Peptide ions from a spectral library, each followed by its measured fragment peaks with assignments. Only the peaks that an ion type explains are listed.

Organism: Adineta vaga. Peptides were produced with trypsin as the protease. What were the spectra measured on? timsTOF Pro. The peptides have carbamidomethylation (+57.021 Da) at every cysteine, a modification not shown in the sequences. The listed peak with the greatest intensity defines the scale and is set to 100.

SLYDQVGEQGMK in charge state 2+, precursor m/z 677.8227
> (279.0977) 3 internal YD
> (335.1758) 6 y3
> (364.1865) 5 b3
> (407.1575) 16 internal YDQ
> (445.2244) 2 y4-18
> (446.2072) 3 y4-17
> (461.2068) 3 b4-18
> (463.2346) 9 y4
> (479.2149) 7 b4
> (506.2267) 4 internal YDQV
> (568.7524) 4 y10-18(2+)
> (589.2635) 5 b5-18
> (592.2778) 8 y5
> (607.2728) 8 b5
> (632.2726) 3 y6-17
> (649.2979) 100 y6
> (688.3290) 4 b6-18
> (689.3135) 3 b6-17
> (706.3424) 8 b6
> (748.3655) 57 y7
> (858.4118) 5 y8-18
> (859.4003) 18 y8-17
> (876.4243) 29 y8
> (991.4515) 66 y9
> (1154.5151) 65 y10
> (1267.6034) 4 y11
How sure: 99%

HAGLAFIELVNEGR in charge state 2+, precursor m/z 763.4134
> (351.2155) 2 a4
> (379.2090) 4 b4
> (450.2482) 4 b5
> (475.2246) 2 y4
> (574.2947) 2 y5
> (597.3156) 2 b6
> (682.4069) 1 a7
> (687.3813) 2 y6
> (710.3988) 4 b7
> (816.4199) 5 y7
> (839.4425) 1 b8
> (929.5035) 5 y8
> (1076.5754) 6 y9
> (1147.6133) 6 y10
> (1317.7219) 7 y12
> (1388.7498) 3 y13
> (1525.8141) 100 parent
How sure: 99%

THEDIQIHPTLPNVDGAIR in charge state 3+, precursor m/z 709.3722
> (416.2577) 4 y4
> (477.7740) 2 y9(2+)
> (527.2542) 2 b9-18(2+)
> (586.7872) 3 b10(2+)
> (643.3337) 4 b11(2+)
> (645.3575) 2 y12(2+)
> (703.7000) 4 parent-17(3+)
> (724.3225) 3 b6
> (837.4230) 4 b7
> (841.4544) 16 y8
> (936.0004) 2 y17-17(2+)
> (974.4671) 9 b8
> (1055.6008) 3 y10
> (1152.6383) 5 y11
> (1887.9982) 11 y17
> (2025.0554) 10 y18
> (2126.1060) 100 parent
How sure: 99%